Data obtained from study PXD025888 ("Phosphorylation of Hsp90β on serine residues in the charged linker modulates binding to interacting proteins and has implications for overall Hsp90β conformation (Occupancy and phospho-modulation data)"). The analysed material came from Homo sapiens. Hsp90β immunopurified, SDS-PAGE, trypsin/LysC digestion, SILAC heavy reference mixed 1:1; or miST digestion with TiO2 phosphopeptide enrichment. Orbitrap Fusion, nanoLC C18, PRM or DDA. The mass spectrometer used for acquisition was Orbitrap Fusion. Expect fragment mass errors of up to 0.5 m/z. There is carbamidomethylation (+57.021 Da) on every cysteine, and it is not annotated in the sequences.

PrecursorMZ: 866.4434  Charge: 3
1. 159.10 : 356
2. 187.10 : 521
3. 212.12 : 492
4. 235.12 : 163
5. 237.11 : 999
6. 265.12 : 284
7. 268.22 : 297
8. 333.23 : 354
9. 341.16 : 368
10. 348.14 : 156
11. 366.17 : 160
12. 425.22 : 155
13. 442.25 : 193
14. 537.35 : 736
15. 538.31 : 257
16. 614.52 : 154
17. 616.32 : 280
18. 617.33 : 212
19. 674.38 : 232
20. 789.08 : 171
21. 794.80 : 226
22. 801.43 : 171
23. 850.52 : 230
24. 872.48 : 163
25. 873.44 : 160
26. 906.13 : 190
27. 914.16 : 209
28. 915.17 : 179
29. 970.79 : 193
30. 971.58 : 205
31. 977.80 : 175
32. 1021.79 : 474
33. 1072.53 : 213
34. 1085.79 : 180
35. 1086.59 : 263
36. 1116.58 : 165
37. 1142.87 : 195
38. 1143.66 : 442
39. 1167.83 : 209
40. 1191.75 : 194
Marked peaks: -
Top hit: no reliable match
Neutral mass: 2596.308 Da